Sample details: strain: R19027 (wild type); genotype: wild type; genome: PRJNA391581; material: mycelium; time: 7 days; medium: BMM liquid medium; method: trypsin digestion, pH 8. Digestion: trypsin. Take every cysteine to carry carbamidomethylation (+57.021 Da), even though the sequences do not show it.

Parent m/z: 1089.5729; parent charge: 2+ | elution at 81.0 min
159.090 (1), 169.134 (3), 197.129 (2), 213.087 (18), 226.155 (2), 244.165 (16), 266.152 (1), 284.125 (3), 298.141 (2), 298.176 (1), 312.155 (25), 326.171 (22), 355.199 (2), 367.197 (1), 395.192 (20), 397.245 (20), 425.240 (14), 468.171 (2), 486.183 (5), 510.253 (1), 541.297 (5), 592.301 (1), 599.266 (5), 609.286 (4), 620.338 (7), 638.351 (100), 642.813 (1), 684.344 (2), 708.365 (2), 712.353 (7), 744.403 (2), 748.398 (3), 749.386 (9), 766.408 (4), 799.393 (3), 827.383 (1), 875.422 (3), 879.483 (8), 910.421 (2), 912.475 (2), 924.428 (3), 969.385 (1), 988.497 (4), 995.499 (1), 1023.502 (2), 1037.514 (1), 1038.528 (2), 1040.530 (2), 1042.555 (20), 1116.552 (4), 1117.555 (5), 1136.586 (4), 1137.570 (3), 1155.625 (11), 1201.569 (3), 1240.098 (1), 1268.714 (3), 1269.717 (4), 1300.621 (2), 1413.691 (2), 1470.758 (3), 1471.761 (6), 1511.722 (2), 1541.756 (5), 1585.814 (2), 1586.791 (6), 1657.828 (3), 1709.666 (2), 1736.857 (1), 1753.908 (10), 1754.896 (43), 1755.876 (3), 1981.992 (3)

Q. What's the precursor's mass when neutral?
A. (m/z − 1.00728) × 2 = 2177.131 Da.

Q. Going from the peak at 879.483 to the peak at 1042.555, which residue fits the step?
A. Gap of 163.072 observed, consistent with residue mass 163.063 for tyrosine (Y).

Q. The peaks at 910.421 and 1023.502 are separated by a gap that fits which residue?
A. The step is 113.081; leucine or isoleucine (L/I) has residue mass 113.084 and matches it.

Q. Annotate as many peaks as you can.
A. 169.13: a2+ | 197.13: b2+ | 213.09: internal-PD | 226.16: y2-H2O+ | 244.17: y2+ | 266.15: internal-PPA | 284.13: internal-PAD | 298.14: internal-PAE | 312.16: b3+ | 326.17: internal-PDL | 355.20: y3-H2O+ | 395.19: internal-PPAE | 397.25: a4+ | 425.24: b4+ | 486.18: internal-PADSD | 541.30: y5+ | 599.27: internal-PADSDL | 609.29: internal-PDLPAD | 620.34: y6-H2O+ | 638.35: y6+ | 708.37: b7+ | 748.40: y7-H2O+ | 749.39: y7-NH3+ | 766.41: y7+ | 879.48: y8+ | 910.42: b9+ | 995.50: a10+ | 1023.50: b10+ | 1042.56: y9+ | 1136.59: b11+ | 1155.63: y10+ | 1268.71: y11+ | 1269.72: y11+ 13C | 1470.76: y13+ | 1585.81: y14+ | 1736.86: y16-NH3+ | 1753.91: y16+ | 1981.99: y18+

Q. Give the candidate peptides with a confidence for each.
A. VPDLPADSDLIYLQPPAEPK
Confidence in the match: 99%

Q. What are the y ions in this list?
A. y2, y5, y6, y7, y8, y9, y10, y11, y13, y14, y16 and y18.

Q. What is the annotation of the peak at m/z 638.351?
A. At m/z 638.351: y6+, corresponding to the last 6 residues (PPAEPK), charge 1+.

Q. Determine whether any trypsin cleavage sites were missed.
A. No site was missed.

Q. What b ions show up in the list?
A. b2, b3, b4, b7, b9, b10 and b11.